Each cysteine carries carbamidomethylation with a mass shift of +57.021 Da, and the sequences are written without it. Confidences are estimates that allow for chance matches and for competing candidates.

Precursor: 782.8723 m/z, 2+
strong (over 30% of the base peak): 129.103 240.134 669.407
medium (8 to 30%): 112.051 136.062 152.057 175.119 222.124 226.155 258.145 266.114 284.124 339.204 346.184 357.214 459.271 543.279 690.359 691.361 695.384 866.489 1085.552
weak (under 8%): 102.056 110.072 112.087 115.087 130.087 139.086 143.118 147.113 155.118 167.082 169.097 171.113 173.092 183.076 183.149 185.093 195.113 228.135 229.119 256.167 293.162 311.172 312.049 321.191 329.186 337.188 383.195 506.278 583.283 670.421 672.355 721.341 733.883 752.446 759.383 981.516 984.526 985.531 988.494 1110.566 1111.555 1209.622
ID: EKVEDNT[Phospho]PILGNR
Estimated probability: 0.99
Formula: C62H106N19O26P; Matched intensity: 32%; Bonds covered: 6 of 12; Protein match: Clathrin heavy chain (NCU02510, Q7SHV2); Taxon: Neurospora crassa; Neutral mass: 1563.730 Da; Order not shown by the fragments: E1-K2, E4-T7, P8-I9, G11-N12
Fragment assignments:
- 102.06: a1
- 112.09: imm(R-17)
- 175.12: y1
- 240.13: b2-18
- 258.15: b2
- 339.20: b3-18
- 346.18: y3
- 357.21: b3
- 459.27: y4
- 669.41: y6
- 733.88: parent-98^2+
- 752.45: y7-98
- 866.49: y8-98
- 981.52: y9-98
- 1110.57: y10-98
- 1209.62: y11-98

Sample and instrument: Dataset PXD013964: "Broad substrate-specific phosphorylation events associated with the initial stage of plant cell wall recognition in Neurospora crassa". Organism(s): Neurospora crassa. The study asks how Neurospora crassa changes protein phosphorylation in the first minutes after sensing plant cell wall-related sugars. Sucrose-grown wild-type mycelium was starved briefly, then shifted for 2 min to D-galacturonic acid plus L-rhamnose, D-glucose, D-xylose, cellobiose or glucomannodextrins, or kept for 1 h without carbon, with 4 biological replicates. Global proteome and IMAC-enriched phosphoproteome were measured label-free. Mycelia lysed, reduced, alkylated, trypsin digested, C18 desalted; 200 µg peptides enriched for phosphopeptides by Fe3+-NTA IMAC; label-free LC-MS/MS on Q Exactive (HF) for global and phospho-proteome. Experimental condition: strain: FGSC 2489; genotype: wild type; medium: Vogel's salts, pre-grown on 2% sucrose; treatment: D-xylose; dose: 2 mM; time: 2 minute; extract: IMAC phosphopeptide enrichment. Digestion enzyme: trypsin.